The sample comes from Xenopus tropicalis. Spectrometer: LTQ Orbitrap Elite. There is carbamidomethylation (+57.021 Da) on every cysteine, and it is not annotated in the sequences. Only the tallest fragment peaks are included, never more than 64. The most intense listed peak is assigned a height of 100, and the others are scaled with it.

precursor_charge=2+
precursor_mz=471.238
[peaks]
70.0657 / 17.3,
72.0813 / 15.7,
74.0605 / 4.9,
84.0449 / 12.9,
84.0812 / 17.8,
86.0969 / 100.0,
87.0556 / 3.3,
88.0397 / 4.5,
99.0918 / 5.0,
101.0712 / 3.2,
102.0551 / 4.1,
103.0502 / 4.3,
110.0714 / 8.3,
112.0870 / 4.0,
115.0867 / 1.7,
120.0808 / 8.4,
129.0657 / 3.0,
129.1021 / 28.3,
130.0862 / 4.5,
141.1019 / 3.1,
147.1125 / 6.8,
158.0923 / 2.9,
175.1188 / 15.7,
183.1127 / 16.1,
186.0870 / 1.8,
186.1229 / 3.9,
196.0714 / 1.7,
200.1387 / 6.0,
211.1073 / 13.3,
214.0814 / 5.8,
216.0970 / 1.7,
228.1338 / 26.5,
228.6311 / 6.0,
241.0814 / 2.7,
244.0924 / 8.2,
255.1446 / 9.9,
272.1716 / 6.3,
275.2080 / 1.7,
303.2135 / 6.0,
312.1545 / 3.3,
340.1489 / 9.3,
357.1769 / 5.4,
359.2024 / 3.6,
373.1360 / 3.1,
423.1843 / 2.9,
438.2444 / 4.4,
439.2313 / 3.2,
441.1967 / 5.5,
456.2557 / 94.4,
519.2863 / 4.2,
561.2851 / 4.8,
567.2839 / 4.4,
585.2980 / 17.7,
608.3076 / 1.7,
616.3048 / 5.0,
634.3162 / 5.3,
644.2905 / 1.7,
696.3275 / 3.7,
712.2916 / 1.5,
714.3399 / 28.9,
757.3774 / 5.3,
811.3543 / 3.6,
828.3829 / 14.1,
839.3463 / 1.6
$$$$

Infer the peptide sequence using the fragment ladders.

In neutral form, the 2+ precursor at m/z 471.238 has a mass of 940.461 Da.

y series from the C-terminal end, starting value H2O + H+ (19.018):
y1 175.1188: +156.1010 = R
y2 272.1716: +97.0528 = P
y3 359.2024: +87.0308 = S
y4 456.2557: +97.0533 = P
y5 585.2980: +129.0423 = E
y6 714.3399: +129.0419 = possibly E
y7 828.3829: +114.0430 = N
Subtracting the last y ion from MH+: 113.09 = L/I

Beginning at a proton (1.007), read the b ions from the N-terminus:
b2 228.1338: +227.1265 = tentatively A + R, or L/I + N, or Q + V, order unknown
b3 357.1769: +129.0431 = possibly E

Result: LN[gap 129.0431]EPSPR, incomplete where a mass is shown. Leu and Ile weigh the same, so both are written L.

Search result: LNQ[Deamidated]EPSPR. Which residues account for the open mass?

Gap 129.0431 -> Q[Deamidated] (129.043)
The peptide's calculated mass is 940.461 Da.

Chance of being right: 0.99
Interpreted peaks:
70.0657  imm P
84.0449  imm E-H2O
86.0969  imm L/I
87.0556  imm N
102.0551  imm E
112.0870  imm R-NH3
158.0923  y1-NH3
175.1188  y1
200.1387  a2
211.1073  b2-NH3
216.0970  int(NQ[Deamidated]-CO)
228.1338  b2
228.6311  y4^2
244.0924  int(NQ[Deamidated])
255.1446  y2-NH3
272.1716  y2
340.1489  b3-NH3
357.1769  b3
359.2024  y3
373.1360  int(NQ[Deamidated]E)
438.2444  y4-H2O
439.2313  y4-NH3
456.2557  y4
567.2839  y5-H2O
585.2980  y5
696.3275  y6-H2O
714.3399  y6
811.3543  y7-NH3
828.3829  y7